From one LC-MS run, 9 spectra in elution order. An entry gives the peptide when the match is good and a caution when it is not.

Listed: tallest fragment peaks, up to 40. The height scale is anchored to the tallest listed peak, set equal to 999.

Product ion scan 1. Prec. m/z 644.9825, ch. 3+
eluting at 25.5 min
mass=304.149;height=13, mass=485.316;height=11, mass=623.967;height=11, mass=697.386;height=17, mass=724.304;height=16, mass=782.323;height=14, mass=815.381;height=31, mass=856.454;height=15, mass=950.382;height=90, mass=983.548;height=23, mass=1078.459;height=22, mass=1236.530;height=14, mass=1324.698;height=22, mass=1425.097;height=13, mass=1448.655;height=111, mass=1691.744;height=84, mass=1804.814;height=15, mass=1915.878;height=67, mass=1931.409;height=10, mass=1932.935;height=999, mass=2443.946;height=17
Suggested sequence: KIKDPDASKPEDW(kyn)DER
Confidence: 80%
Observed mass: 1931.926 Da
Annotation: 485.316 = b4, 697.386 = b6, 724.304 = y5, 782.323 = y13 2+, 815.381 = b14 2+, 950.382 = y7, 983.548 = b9, 1078.459 = y8, 1236.530 = y10, 1324.698 = b12, 1448.655 = y12, 1691.744 = y14, 1804.814 = y15

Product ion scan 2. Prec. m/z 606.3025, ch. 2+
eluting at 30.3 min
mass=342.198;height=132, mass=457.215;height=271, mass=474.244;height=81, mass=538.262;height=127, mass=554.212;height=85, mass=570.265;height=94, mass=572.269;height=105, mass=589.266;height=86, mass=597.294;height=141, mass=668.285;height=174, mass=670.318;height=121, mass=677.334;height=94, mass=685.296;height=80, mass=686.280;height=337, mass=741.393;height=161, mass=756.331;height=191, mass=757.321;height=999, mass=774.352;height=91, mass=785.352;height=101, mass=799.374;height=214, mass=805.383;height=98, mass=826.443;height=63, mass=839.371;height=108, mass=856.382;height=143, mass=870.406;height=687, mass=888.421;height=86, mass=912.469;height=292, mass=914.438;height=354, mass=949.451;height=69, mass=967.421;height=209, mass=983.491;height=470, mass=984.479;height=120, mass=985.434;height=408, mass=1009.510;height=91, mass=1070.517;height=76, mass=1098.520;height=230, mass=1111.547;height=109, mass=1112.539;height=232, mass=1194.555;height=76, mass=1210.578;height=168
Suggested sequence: VEIIAN(-nh3)DQGNR
Confidence: 55%
Competing matches: VEILAN(-nh3)DQGNR (20%)
The I/L forms fit the peaks equally well.
Observed mass: 1210.590 Da
Annotation, assuming the first: 342.198 = b3, 457.215 = y4-NH3, 474.244 = y4, 589.266 = y5, 597.294 = parent-H2O 2+, 668.285 = y6-H2O, 686.280 = y6, 757.321 = y7, 870.406 = y8, 983.491 = y9, 1112.539 = y10

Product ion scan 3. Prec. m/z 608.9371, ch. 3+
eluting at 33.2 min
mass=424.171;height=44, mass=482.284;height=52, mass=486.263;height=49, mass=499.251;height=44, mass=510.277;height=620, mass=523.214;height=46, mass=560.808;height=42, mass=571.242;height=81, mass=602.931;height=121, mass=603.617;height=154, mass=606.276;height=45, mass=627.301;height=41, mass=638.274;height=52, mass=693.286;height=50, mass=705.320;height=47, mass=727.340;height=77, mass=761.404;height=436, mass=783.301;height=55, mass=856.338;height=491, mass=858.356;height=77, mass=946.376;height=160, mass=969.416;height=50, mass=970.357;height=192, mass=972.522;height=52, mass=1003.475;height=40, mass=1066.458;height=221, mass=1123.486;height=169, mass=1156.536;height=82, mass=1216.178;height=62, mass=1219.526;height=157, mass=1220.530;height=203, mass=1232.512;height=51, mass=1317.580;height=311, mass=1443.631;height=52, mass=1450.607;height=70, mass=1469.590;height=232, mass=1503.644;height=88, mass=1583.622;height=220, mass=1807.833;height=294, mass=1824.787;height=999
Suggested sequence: unassigned
Observed mass: 1823.789 Da

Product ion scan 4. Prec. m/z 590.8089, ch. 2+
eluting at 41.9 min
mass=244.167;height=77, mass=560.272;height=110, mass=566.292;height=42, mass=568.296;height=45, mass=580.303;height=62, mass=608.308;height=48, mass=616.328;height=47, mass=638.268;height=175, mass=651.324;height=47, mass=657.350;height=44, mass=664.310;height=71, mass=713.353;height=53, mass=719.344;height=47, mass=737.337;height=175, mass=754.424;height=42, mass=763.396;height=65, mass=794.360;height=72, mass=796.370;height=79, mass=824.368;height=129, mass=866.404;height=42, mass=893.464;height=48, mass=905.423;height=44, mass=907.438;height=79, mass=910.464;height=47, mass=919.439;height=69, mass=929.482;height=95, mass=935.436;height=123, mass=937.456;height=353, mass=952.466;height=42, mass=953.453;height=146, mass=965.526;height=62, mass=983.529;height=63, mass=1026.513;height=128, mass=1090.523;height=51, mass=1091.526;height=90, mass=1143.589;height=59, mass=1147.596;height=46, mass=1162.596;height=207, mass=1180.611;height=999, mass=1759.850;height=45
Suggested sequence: VKGDVDVSLPK + an aluminium ion in place of three protons (+23.958 Da) (site open)
Confidence: 90%
Protein match: Neuroblast differentiation-associated protein AHNAK (AHNAK, Q09666)
Species: Homo sapiens
Observed mass: 1179.603 Da
Annotation: 244.167 = y2, 638.268 = b6, 737.337 = b7, 763.396 = y7-H2O, 796.370 = a8, 824.368 = b8, 919.439 = b9-H2O, 935.436 = y9-H2O, 937.456 = b9, 953.453 = y9, 1180.611 = parent

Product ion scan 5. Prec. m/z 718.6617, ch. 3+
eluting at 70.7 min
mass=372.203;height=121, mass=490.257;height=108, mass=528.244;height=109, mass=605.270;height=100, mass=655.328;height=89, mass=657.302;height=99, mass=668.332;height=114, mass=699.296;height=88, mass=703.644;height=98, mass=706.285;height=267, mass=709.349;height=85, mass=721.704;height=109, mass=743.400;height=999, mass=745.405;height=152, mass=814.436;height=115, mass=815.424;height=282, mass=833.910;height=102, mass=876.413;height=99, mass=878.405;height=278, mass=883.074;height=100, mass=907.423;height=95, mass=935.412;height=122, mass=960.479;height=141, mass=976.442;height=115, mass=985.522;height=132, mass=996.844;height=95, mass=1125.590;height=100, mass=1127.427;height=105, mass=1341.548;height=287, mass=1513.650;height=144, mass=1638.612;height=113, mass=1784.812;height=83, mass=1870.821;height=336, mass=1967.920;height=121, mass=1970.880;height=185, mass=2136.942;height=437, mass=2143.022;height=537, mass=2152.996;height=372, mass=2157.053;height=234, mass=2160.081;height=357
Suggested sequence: GQVGGEINVEM(ox)DAAPGVDLSR with an aluminium ion in place of three protons (+23.958 Da) (unlocalised)
Confidence: 40%
Observed mass: 2152.963 Da
Annotation: 372.203 = y7 2+, 490.257 = y4, 528.244 = b6, 743.400 = y7, 814.436 = y8, 878.405 = y16 2+, 935.412 = y18 2+, 976.442 = y19-NH3 2+, 1513.650 = y14

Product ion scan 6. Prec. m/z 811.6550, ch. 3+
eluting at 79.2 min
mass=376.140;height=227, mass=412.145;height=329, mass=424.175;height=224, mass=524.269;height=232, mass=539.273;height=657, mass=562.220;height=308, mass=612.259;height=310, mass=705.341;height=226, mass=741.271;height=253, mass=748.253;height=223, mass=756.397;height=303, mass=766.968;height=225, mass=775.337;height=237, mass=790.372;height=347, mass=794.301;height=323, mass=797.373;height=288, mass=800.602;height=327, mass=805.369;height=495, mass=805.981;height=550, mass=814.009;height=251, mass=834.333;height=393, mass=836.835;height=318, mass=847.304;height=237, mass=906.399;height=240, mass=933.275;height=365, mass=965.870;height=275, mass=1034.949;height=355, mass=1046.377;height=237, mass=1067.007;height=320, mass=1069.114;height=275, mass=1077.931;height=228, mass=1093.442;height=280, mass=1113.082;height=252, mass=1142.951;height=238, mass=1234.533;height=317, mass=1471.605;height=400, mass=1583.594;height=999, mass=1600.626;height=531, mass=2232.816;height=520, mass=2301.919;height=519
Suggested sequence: DNLTLWTSDTQGDEAEAGEGGEN with an aluminium ion in place of three protons (+23.958 Da); the site is not settled
Confidence: 40%
Observed mass: 2431.943 Da
Annotation: 376.140 = y4, 539.273 = b5-H2O, 562.220 = y6, 805.981 = parent-NH3 3+, 1471.605 = b13, 1583.594 = b14-NH3, 1600.626 = b14

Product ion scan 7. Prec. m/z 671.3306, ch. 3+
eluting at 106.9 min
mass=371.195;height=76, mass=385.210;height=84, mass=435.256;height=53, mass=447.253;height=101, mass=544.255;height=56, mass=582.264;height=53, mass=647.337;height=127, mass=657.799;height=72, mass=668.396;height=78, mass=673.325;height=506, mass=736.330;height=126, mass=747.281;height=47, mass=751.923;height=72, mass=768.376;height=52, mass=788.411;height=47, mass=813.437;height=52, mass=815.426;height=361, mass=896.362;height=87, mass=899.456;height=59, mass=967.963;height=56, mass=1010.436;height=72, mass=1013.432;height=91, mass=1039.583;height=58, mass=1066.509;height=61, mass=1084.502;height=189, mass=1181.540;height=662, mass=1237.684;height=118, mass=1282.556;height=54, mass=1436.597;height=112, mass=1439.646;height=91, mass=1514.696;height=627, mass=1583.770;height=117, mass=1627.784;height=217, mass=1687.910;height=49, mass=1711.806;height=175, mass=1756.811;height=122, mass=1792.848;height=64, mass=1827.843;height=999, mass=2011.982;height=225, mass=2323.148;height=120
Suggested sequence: AIAELGIYPAVDPLDSTSR and an aluminium ion in place of three protons (+23.958 Da), position not fixed by the fragments
Confidence: 40%
Observed mass: 2010.970 Da
Annotation: 385.210 = b4, 582.264 = y11-H2O 2+, 668.396 = b7, 813.437 = b8-H2O, 896.362 = y8-H2O, 1013.432 = y9, 1084.502 = y10, 1181.540 = y11, 1439.646 = y13-H2O, 1514.696 = y14, 1627.784 = y15, 1756.811 = y16, 1827.843 = y17, 2011.982 = parent

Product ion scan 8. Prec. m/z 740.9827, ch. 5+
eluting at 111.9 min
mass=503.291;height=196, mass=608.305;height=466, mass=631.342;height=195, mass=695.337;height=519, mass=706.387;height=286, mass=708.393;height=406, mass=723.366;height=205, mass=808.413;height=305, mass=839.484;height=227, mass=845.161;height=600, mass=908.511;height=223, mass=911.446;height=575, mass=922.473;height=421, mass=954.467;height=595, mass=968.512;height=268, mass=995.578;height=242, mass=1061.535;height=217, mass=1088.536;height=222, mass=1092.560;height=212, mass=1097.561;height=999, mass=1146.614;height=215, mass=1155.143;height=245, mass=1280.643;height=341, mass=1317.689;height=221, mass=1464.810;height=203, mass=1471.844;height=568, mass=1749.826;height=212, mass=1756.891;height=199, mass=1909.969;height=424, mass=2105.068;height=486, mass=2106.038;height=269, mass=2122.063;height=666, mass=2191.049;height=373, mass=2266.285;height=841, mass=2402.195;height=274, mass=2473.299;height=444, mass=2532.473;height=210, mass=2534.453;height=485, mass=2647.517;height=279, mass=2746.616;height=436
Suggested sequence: QSKPVTTPEEIAQVATISAN(deam)GDKEIGNIISDAM(ox)KK
Confidence: 70%
Observed mass: 3699.877 Da
Annotation: 608.305 = y5, 631.342 = y6-CH4SO, 695.337 = y6, 808.413 = y7, 922.473 = y18-CH4SO 2+, 954.467 = y18 2+, 968.512 = b9, 1061.535 = y20 2+, 1088.536 = y21-NH3 2+, 1092.560 = y10, 1097.561 = b10, 1146.614 = y22 2+, 1317.689 = y12-NH3, 1756.891 = y17-CH4SO, 2105.068 = y20-NH3, 2106.038 = b21-H2O, 2122.063 = y20, 2402.195 = y23-H2O, 2473.299 = y24-H2O

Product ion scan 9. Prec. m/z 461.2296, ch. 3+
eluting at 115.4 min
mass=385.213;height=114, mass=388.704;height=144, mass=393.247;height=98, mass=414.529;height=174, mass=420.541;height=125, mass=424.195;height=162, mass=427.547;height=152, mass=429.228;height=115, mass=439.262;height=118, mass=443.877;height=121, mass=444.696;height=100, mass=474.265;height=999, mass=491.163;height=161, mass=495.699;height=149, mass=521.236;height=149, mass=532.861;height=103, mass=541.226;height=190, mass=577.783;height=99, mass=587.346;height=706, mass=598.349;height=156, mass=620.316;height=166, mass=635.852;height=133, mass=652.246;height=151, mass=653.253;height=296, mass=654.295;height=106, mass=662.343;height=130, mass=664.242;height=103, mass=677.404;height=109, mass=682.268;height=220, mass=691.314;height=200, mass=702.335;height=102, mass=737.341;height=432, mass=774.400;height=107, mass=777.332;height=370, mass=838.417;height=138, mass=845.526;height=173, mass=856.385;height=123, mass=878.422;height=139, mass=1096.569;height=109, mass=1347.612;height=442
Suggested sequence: NLDLDSIIAEVR, carrying an aluminium ion in place of three protons (+23.958 Da) at an undetermined site
Confidence: 40%
Observed mass: 1380.667 Da
Annotation: 385.213 = y3-H2O, 474.265 = y4, 577.783 = y10 2+, 587.346 = y5, 664.242 = b6-H2O, 682.268 = b6, 777.332 = b7-H2O

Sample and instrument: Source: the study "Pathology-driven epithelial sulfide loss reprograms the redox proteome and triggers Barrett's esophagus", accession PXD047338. The sample originates from Homo sapiens. The study examines protein persulfidation and total proteome changes in esophageal epithelium across healthy squamous, reflux-exposed (GERD) and metaplastic (Barrett's esophagus) tissue from patients. Experimental models altering hydrogen sulfide levels are also used. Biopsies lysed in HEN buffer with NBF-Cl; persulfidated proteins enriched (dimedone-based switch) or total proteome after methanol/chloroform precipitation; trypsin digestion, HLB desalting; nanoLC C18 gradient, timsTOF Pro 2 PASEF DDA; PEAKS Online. Recorded for this sample: material: esophageal biopsy. Proteolysis was carried out with trypsin. Spectra from timsTOF Pro 2.